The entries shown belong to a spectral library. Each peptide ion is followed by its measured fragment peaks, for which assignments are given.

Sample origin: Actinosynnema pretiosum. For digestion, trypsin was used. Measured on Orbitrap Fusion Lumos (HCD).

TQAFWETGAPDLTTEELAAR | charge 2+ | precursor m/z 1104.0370
pic 119.081 intensité 14
pic 120.080 intensité 10 = imm F
pic 127.130 intensité 11
pic 158.092 intensité 5 = y1-NH3
pic 159.077 intensité 5 = internal-TG
pic 159.091 intensité 31 = imm W
pic 170.060 intensité 5
pic 175.086 intensité 7
pic 175.119 intensité 27 = y1
pic 178.243 intensité 9
pic 185.091 intensité 5
pic 187.087 intensité 4
pic 195.076 intensité 13
pic 200.103 intensité 5 = internal-QA
pic 212.102 intensité 5 = b2-H2O
pic 213.087 intensité 26 = b2-NH3
pic 219.112 intensité 5 = internal-AF
pic 229.081 intensité 7
pic 230.113 intensité 100 = b2
pic 246.155 intensité 7 = y2
pic 259.093 intensité 4 = internal-EE
pic 270.108 intensité 5
pic 283.140 intensité 6 = b3-H2O
pic 284.124 intensité 10 = b3-NH3
pic 298.176 intensité 5
pic 301.150 intensité 58 = b3
pic 313.151 intensité 5
pic 316.129 intensité 7 = internal-WE
pic 317.193 intensité 7 = y3
pic 326.170 intensité 12 = internal-PDL
pic 334.153 intensité 10 = internal-FW
pic 341.146 intensité 9 = internal-GAPD
pic 347.171 intensité 6 = internal-QAF
pic 356.109 intensité 5
pic 369.212 intensité 6
pic 371.168 intensité 5
pic 405.190 intensité 5 = internal-AFW
pic 409.208 intensité 11
pic 417.177 intensité 5 = internal-WET
pic 420.222 intensité 5
pic 427.218 intensité 11 = internal-PDLT
pic 430.272 intensité 22 = y4
pic 442.200 intensité 5
pic 473.152 intensité 10
pic 488.227 intensité 5
pic 559.323 intensité 13 = y5
pic 639.298 intensité 6
pic 688.364 intensité 6 = y6
pic 786.354 intensité 7
pic 789.413 intensité 5 = y7
pic 890.462 intensité 7 = y8
pic 959.509 intensité 5
pic 988.070 intensité 8
pic 1003.539 intensité 43 = y9
pic 1118.585 intensité 5 = y10
pic 1215.618 intensité 39 = y11
pic 1286.660 intensité 6 = y12
pic 1343.685 intensité 13 = y13
pic 1344.694 intensité 15 = y13 isotope
pic 1444.706 intensité 11 = y14
pic 1445.712 intensité 18 = y14 isotope
pic 1573.790 intensité 5 = y15
pic 1574.783 intensité 8 = y15 isotope
pic 1760.868 intensité 5
Probability: 99%

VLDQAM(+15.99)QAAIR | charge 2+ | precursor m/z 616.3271
pic 101.070 intensité 6 = imm Q
pic 110.071 intensité 6
pic 120.080 intensité 4
pic 126.127 intensité 26
pic 127.131 intensité 100
pic 129.102 intensité 5
pic 133.060 intensité 5
pic 136.075 intensité 4
pic 158.092 intensité 3 = y1-NH3
pic 172.152 intensité 3
pic 175.119 intensité 42 = y1
pic 178.240 intensité 9
pic 185.164 intensité 42 = a2
pic 213.160 intensité 12 = b2
pic 226.163 intensité 21
pic 244.092 intensité 11
pic 246.153 intensité 4
pic 271.174 intensité 4 = y2-NH3
pic 272.169 intensité 7
pic 283.139 intensité 5
pic 288.199 intensité 5 = y2
pic 313.117 intensité 5
pic 315.129 intensité 7 = internal-DQA
pic 330.107 intensité 5
pic 342.159 intensité 6
pic 357.176 intensité 4 = internal-LDQ
pic 359.239 intensité 12 = y3
pic 372.268 intensité 10
pic 398.168 intensité 4
pic 430.273 intensité 16 = y4
pic 443.733 intensité 3
pic 483.304 intensité 5
pic 535.330 intensité 4
pic 541.305 intensité 6 = y5-NH3
pic 551.821 intensité 5
pic 558.334 intensité 17 = y5
pic 584.336 intensité 5
pic 607.342 intensité 10
pic 612.342 intensité 6
pic 614.351 intensité 4
pic 620.352 intensité 5
pic 641.370 intensité 27 = y6-CH4SO
pic 685.385 intensité 4
pic 695.383 intensité 4
pic 705.373 intensité 9 = y6
pic 712.408 intensité 42 = y7-CH4SO
pic 755.422 intensité 3
pic 776.405 intensité 12 = y7
pic 811.462 intensité 4
pic 823.444 intensité 17
pic 839.464 intensité 7
pic 840.470 intensité 30 = y8-CH4SO
pic 870.435 intensité 8
pic 904.468 intensité 4 = y8
pic 910.509 intensité 6
pic 938.479 intensité 5
pic 955.493 intensité 64 = y9-CH4SO
pic 1004.508 intensité 5
pic 1019.494 intensité 11 = y9
pic 1052.520 intensité 3
pic 1059.553 intensité 7
pic 1060.542 intensité 11
pic 1068.561 intensité 8
pic 1077.562 intensité 54
Probability: 99%

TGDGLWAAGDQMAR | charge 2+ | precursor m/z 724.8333
pic 110.071 intensité 13
pic 126.127 intensité 39
pic 127.131 intensité 75
pic 130.064 intensité 6
pic 136.075 intensité 7
pic 153.110 intensité 11
pic 158.093 intensité 9 = y1-NH3
pic 159.076 intensité 18 = b2
pic 159.091 intensité 36 = imm W
pic 171.076 intensité 8
pic 171.113 intensité 10 = internal-GL
pic 173.055 intensité 8 = internal-GD
pic 175.119 intensité 41 = y1
pic 189.086 intensité 8
pic 199.143 intensité 6
pic 224.146 intensité 7
pic 226.162 intensité 26
pic 227.138 intensité 7
pic 229.129 intensité 11 = y2-NH3
pic 230.077 intensité 14 = internal-GDG
pic 244.091 intensité 13 = internal-DQ
pic 246.153 intensité 11 = y2
pic 256.089 intensité 10 = b3-H2O
pic 258.122 intensité 8 = internal-WA
pic 274.102 intensité 19 = b3
pic 284.161 intensité 27
pic 286.104 intensité 10
pic 297.157 intensité 16
pic 298.139 intensité 6
pic 301.114 intensité 16 = internal-GDQ
pic 313.112 intensité 15 = b4-H2O
pic 315.166 intensité 15
pic 331.124 intensité 23 = b4
pic 341.109 intensité 6
pic 342.164 intensité 14
pic 360.171 intensité 9 = y3-NH3
pic 370.253 intensité 10
pic 372.150 intensité 7 = internal-AGDQ
pic 372.268 intensité 14
pic 377.197 intensité 7 = y3
pic 398.206 intensité 13
pic 399.185 intensité 7
pic 416.213 intensité 24
pic 426.205 intensité 10
pic 427.193 intensité 6
pic 471.302 intensité 12
pic 473.315 intensité 7
pic 487.245 intensité 12 = y4-H2O
pic 488.226 intensité 13 = y4-NH3
pic 505.254 intensité 83 = y4
pic 618.370 intensité 10
pic 620.280 intensité 8 = y5
pic 626.393 intensité 6
pic 677.303 intensité 33 = y6
pic 719.416 intensité 16
pic 740.887 intensité 8
pic 741.388 intensité 15
pic 748.339 intensité 64 = y7
pic 819.376 intensité 99 = y8
pic 834.445 intensité 12
pic 1005.455 intensité 100 = y9
pic 1048.514 intensité 18
pic 1118.544 intensité 7 = y10
pic 1175.569 intensité 7 = y11
Probability: 99%

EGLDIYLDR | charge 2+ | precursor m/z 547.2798
pic 102.055 intensité 5 = a1
pic 110.071 intensité 6
pic 112.086 intensité 3 = imm R-NH3
pic 126.127 intensité 37
pic 127.131 intensité 51
pic 129.102 intensité 4
pic 136.075 intensité 14 = imm Y
pic 141.065 intensité 4
pic 143.118 intensité 5 = internal-GL-CO
pic 158.092 intensité 9 = y1-NH3
pic 159.076 intensité 4 = a2
pic 169.060 intensité 13 = b2-H2O
pic 171.113 intensité 4 = internal-GL
pic 175.119 intensité 70 = y1
pic 183.112 intensité 5
pic 184.152 intensité 3
pic 187.071 intensité 18 = b2
pic 201.123 intensité 18 = internal-LD-CO
pic 226.162 intensité 24
pic 229.117 intensité 20 = internal-LD
pic 249.159 intensité 15 = internal-IY-CO
pic 254.149 intensité 16
pic 273.119 intensité 18 = y2-NH3
pic 277.154 intensité 11 = internal-IY
pic 282.144 intensité 18 = b3-H2O
pic 286.140 intensité 6 = internal-GLD
pic 290.145 intensité 16 = y2
pic 297.203 intensité 5
pic 311.251 intensité 5
pic 339.245 intensité 6
pic 351.166 intensité 17
pic 356.194 intensité 5
pic 368.228 intensité 8
pic 369.175 intensité 5
pic 372.269 intensité 9
pic 386.202 intensité 10 = y3-NH3
pic 392.180 intensité 10 = internal-DIY
pic 397.170 intensité 24 = b4-H2O
pic 403.229 intensité 33 = y3
pic 410.284 intensité 8
pic 464.251 intensité 3
pic 509.351 intensité 11
pic 527.323 intensité 3
pic 539.334 intensité 4
pic 540.361 intensité 3
pic 549.267 intensité 10 = y4-NH3
pic 555.362 intensité 7
pic 566.292 intensité 100 = y4
pic 596.348 intensité 13
pic 622.435 intensité 12
pic 679.376 intensité 55 = y5
pic 681.435 intensité 7
pic 684.429 intensité 4
pic 709.430 intensité 15
pic 721.507 intensité 6
pic 755.440 intensité 9
pic 777.379 intensité 3 = y6-NH3
pic 794.403 intensité 61 = y6
pic 804.389 intensité 3
pic 868.538 intensité 6
pic 907.487 intensité 6 = y7
pic 922.538 intensité 6
pic 939.576 intensité 54
pic 964.509 intensité 9 = y8
Probability: 99%

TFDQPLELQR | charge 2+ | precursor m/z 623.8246
pic 101.071 intensité 8 = imm Q
pic 110.071 intensité 7
pic 120.081 intensité 16 = imm F
pic 126.127 intensité 25
pic 127.131 intensité 44
pic 129.102 intensité 3
pic 133.060 intensité 4
pic 136.076 intensité 9
pic 158.093 intensité 5 = y1-NH3
pic 159.091 intensité 3
pic 175.119 intensité 17 = y1
pic 176.107 intensité 5
pic 177.101 intensité 4
pic 183.148 intensité 7 = internal-PL-CO
pic 197.128 intensité 3
pic 208.107 intensité 2
pic 211.143 intensité 7 = internal-PL
pic 221.128 intensité 100 = a2
pic 226.163 intensité 15
pic 227.065 intensité 3
pic 233.130 intensité 4
pic 242.151 intensité 4 = internal-LQ
pic 243.134 intensité 6 = internal-LE
pic 244.093 intensité 5 = internal-DQ
pic 244.172 intensité 5
pic 249.123 intensité 21 = b2
pic 263.102 intensité 6 = internal-FD
pic 268.138 intensité 3
pic 269.124 intensité 6
pic 272.171 intensité 3
pic 286.150 intensité 6 = y2-NH3
pic 287.137 intensité 2
pic 303.176 intensité 6 = y2
pic 340.187 intensité 19 = internal-PLE
pic 346.139 intensité 4 = b3-H2O
pic 364.150 intensité 11 = b3
pic 372.268 intensité 6
pic 381.173 intensité 4
pic 382.207 intensité 3
pic 399.236 intensité 4 = y3-NH3
pic 416.259 intensité 17 = y3
pic 433.249 intensité 5 = y7-H2O 2+
pic 451.216 intensité 2
pic 453.201 intensité 2
pic 453.270 intensité 7 = internal-PLEL
pic 473.315 intensité 4
pic 527.308 intensité 3
pic 545.303 intensité 14 = y4
pic 546.327 intensité 2
pic 560.274 intensité 4
pic 602.356 intensité 2
pic 658.388 intensité 16 = y5
pic 737.427 intensité 4 = y6-H2O
pic 738.411 intensité 8 = y6-NH3
pic 755.439 intensité 96 = y6
pic 828.452 intensité 2
pic 846.436 intensité 3
pic 865.481 intensité 5 = y7-H2O
pic 866.469 intensité 20 = y7-NH3
pic 883.499 intensité 20 = y7
pic 981.501 intensité 4 = y8-NH3
pic 988.832 intensité 2
pic 998.524 intensité 28 = y8
pic 1092.569 intensité 2
Probability: 99%

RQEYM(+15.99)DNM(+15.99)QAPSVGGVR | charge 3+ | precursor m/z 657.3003
pic 101.070 intensité 7 = imm Q
pic 102.621 intensité 3
pic 110.071 intensité 5
pic 121.138 intensité 4
pic 126.127 intensité 48
pic 127.121 intensité 7
pic 127.131 intensité 97
pic 136.075 intensité 9 = imm Y
pic 142.115 intensité 5
pic 157.108 intensité 5 = y1-H2O
pic 158.091 intensité 10 = y1-NH3
pic 175.118 intensité 27 = y1
pic 178.216 intensité 15
pic 185.091 intensité 7
pic 226.116 intensité 6 = internal-SVG-H2O
pic 226.162 intensité 33
pic 244.129 intensité 7 = internal-SVG
pic 246.155 intensité 11
pic 269.206 intensité 6
pic 285.163 intensité 5 = b2
pic 372.268 intensité 13
pic 388.228 intensité 10 = y4
pic 412.223 intensité 11
pic 414.205 intensité 5 = b3
pic 414.245 intensité 6
pic 486.712 intensité 17
pic 487.295 intensité 15 = y5
pic 511.290 intensité 11
pic 518.707 intensité 16
pic 549.274 intensité 17 = a4
pic 560.273 intensité 11
pic 574.329 intensité 14 = y6
pic 577.273 intensité 19 = b4
pic 597.356 intensité 9
pic 639.358 intensité 7
pic 640.362 intensité 16
pic 653.369 intensité 8 = y7-H2O
pic 671.381 intensité 100 = y7
pic 703.355 intensité 7
pic 724.299 intensité 9 = b5
pic 742.415 intensité 19 = y8
pic 775.335 intensité 18 = b6-CH4SO
pic 839.332 intensité 15 = b6
pic 853.441 intensité 8 = y9-NH3
pic 889.370 intensité 14 = b16-H2O 2+
pic 953.362 intensité 9 = b7
pic 954.392 intensité 8
pic 1008.444 intensité 7
pic 1055.156 intensité 6
pic 1158.621 intensité 7
pic 1159.591 intensité 29
pic 1671.115 intensité 7
Probability: 99%